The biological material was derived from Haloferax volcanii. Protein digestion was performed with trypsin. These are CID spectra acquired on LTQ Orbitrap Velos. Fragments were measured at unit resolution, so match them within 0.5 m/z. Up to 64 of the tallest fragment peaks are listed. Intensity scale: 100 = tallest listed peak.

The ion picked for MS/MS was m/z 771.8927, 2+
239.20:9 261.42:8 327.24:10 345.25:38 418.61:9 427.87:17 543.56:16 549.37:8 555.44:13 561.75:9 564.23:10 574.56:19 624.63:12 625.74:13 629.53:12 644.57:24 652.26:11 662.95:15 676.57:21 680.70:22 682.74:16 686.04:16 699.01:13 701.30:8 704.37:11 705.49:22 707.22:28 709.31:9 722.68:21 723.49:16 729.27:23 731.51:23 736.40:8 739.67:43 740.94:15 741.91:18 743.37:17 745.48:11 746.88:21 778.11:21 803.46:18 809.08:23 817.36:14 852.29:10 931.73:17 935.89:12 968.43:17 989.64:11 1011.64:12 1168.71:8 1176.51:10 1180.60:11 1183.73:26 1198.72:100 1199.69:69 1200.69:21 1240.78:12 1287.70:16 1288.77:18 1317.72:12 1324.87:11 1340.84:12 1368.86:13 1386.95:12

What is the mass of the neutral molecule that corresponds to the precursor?
Computed: 1541.771 Da. Method: (m/z − 1.00728) × 2.

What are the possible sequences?
VRSPNWNQTDVAR, 99%

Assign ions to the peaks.
239.20 b2-NH3, 327.24 y3-H2O, 345.25 y3, 644.57 y11 2+, 803.46 y7, 989.64 y8, 1180.60 b10-H2O, 1198.72 b10, 1199.69 b10 iso1, 1287.70 y11, 1368.86 b12